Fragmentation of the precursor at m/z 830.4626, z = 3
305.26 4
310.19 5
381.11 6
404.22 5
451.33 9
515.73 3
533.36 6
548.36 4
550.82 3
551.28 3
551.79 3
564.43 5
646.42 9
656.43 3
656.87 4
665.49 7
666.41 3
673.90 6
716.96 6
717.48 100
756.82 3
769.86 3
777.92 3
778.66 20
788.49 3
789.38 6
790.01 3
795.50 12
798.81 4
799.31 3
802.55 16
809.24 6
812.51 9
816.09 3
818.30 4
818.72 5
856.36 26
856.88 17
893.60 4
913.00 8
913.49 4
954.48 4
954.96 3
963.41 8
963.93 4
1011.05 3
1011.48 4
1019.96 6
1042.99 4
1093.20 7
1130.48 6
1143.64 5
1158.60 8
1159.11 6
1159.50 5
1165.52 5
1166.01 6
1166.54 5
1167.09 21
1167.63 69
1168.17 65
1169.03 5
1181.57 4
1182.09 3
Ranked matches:
- (tmtpro)-TAAAVDREVESYDLTLK(tmtpro) | 0.99
Monoisotopic mass: 2488.3670 Da; Share of listed intensity explained: 32%; Protein: Peptidase S8/S53 domain-containing protein (KY5_5080, A0A291QEW0); Protein's organism: Streptomyces formicae; Order not shown by the fragments: T1-A3, A4-E10
Matched peaks: 451.33 (y1); 548.36 (b3); 564.43 (y2); 665.49 (y3); 666.41 (y3 13C); 673.90 (b10++); 717.48 (b11++); 778.66 (y4); 856.36 (b13++); 893.60 (y5); 913.00 (b14++); 1143.64 (y7)

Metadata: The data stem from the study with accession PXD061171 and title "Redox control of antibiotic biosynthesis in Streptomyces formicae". Species sampled: Streptomyces formicae. Recorded for this sample: material: whole-cell biomass; medium: SFM agar; time: 5 days growth. Proteins were cut into peptides with trypsin. MS/MS on Orbitrap Eclipse, fragmentation by CID. Low-resolution MS/MS; allow 0.5 m/z on fragment masses.